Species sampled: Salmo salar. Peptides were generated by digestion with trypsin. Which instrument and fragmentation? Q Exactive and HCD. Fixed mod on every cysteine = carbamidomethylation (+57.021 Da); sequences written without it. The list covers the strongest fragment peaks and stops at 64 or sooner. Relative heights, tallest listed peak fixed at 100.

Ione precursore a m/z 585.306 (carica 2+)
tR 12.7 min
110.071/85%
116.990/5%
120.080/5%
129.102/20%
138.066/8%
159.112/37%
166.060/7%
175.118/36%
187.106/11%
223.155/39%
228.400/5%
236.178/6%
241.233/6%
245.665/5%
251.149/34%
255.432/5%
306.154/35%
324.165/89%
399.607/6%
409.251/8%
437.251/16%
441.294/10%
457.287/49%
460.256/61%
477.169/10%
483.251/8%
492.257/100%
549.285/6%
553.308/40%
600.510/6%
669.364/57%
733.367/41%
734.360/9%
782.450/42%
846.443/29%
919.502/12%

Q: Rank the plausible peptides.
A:
1. SVHIM(+15.99)EPGKR (0.99)

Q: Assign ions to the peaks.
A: {"110.071": "immonium H", "159.112": "a2", "175.118": "y1", "187.106": "b2", "223.155": "int HI-CO", "251.149": "int HI", "306.154": "b3-H2O", "324.165": "b3", "437.251": "b4", "457.287": "y4", "460.256": "y8-CH4SO²⁺", "483.251": "y8-H2O²⁺", "492.257": "y8²⁺", "553.308": "parent-CH4SO²⁺", "669.364": "y6-CH4SO", "733.367": "y6", "782.450": "y7-CH4SO", "846.443": "y7", "919.502": "y8-CH4SO"}

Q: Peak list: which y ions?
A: y1, y4, y6, y7 and y8.